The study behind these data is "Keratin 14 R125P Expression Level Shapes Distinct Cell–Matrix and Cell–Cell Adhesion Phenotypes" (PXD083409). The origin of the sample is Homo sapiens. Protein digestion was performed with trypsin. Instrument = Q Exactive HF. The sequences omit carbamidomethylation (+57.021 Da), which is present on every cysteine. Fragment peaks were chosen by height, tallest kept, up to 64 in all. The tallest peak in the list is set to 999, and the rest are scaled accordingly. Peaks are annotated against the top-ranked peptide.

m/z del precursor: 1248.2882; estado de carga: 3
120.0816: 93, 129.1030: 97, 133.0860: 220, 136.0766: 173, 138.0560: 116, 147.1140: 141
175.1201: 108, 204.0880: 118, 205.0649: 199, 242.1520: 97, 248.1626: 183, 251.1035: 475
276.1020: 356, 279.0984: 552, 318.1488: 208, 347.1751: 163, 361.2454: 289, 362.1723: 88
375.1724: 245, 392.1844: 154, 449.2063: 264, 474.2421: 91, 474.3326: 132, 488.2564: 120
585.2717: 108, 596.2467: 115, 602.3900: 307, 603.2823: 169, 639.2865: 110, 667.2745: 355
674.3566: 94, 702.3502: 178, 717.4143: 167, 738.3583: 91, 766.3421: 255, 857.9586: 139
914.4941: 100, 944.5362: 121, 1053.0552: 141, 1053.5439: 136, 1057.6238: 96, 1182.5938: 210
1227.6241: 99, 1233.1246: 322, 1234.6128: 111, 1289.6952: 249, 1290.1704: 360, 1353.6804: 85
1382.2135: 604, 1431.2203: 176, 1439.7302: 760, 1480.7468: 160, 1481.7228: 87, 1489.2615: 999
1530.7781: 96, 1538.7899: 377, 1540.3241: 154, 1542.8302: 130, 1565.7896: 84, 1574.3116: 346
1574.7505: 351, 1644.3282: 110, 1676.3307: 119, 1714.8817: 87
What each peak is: 129.1030 is y1-18, 136.0766 is Y immonium, 147.1140 is y1, 205.0649 is int(GM(ox)), 242.1520 is int(QL), 248.1626 is y2, 251.1035 is a2, 276.1020 is int(GM(ox)A), 279.0984 is b2, 318.1488 is int(IGM(ox)), 361.2454 is y3, 375.1724 is int(LTC), 392.1844 is b3, 449.2063 is b4, 474.2421 is int(LTCV), 474.3326 is y4, 596.2467 is b5, 602.3900 is y5, 603.2823 is b6-64, 639.2865 is a6, 667.2745 is b6, 702.3502 is b7-64, 717.4143 is y6, 766.3421 is b7, 857.9586 is y15^2+, 914.4941 is y16^2+, 944.5362 is y8, 1053.0552 is y18^2+, 1057.6238 is y9, 1182.5938 is y20^2+, 1233.1246 is y21^2+, 1353.6804 is y23^2+, 1382.2135 is y24^2+, 1431.2203 is y25-17^2+, 1439.7302 is y25^2+, 1480.7468 is y26-17^2+, 1489.2615 is y26^2+, 1538.7899 is y27^2+, 1542.8302 is y13, 1565.7896 is y28-17^2+, 1574.3116 is y28^2+, 1574.7505 is b15-64, 1644.3282 is y30-64^2+, 1676.3307 is y30^2+, 1714.8817 is y15
Ranked matches:
#1 DYIGM(ox)AVVDGQLTCVYNLGDREAELQVDQILTK	0.99
Mods: oxidation on M5; Molecular formula: C161H260N42O56S2; Precursor mass error: +5.3 ppm; Share of listed intensity explained: 81%; Cleavages seen: 23 of 32; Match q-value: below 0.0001; Order not shown by the fragments: D1-Y2, Q11-L12, C14-V15, Y16-N17, G19-D20, R21-E24, Q26-V27